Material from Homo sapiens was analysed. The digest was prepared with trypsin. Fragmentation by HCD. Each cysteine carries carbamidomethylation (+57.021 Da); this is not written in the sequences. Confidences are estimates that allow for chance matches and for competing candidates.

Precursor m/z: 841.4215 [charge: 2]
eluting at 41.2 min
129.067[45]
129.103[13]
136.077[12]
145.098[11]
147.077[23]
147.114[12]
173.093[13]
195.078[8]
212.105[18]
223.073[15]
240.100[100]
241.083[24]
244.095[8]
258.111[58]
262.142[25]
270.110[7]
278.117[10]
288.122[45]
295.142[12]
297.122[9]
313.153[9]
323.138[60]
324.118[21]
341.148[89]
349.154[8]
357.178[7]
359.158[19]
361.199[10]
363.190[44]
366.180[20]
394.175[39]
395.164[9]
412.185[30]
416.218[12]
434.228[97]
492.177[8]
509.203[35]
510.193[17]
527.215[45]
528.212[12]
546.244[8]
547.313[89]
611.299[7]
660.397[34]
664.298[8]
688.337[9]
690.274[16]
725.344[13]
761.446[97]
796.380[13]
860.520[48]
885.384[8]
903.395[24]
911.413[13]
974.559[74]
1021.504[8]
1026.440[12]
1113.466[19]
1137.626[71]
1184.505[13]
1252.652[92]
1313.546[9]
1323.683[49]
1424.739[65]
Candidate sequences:
#1 EQTADYNVTIIATDK | very high
Precursor mass error: +4.6 ppm; Bonds covered: 13 of 14; Protein: Protocadherin gamma-B1 (PCDHGB1, Q9Y5G3); Residues: 409-423; Taxon: Homo sapiens; Measured neutral mass: 1680.828 Da
Ion assignments: 147.114 -> y1; 262.142 -> y2; 363.190 -> y3; 434.228 -> y4; 547.313 -> y5; 660.397 -> y6; 761.446 -> y7; 860.520 -> y8; 974.559 -> y9; 1137.626 -> y10; 1252.652 -> y11; 1323.683 -> y12; 1424.739 -> y13; 258.111 -> b2; 359.158 -> b3; 129.103 -> y1-H2O; 416.218 -> y4-H2O; 240.100 -> b2-H2O; 241.083 -> b2-NH3; 341.148 -> b3-H2O; 412.185 -> b4-H2O; 527.215 -> b5-H2O; 690.274 -> b6-H2O; 903.395 -> b8-H2O; 145.098 -> internal TA-CO; 173.093 -> internal TA; 270.110 -> internal TAD-H2O; 278.117 -> internal YN; 288.122 -> internal TAD; 136.077 -> imm Y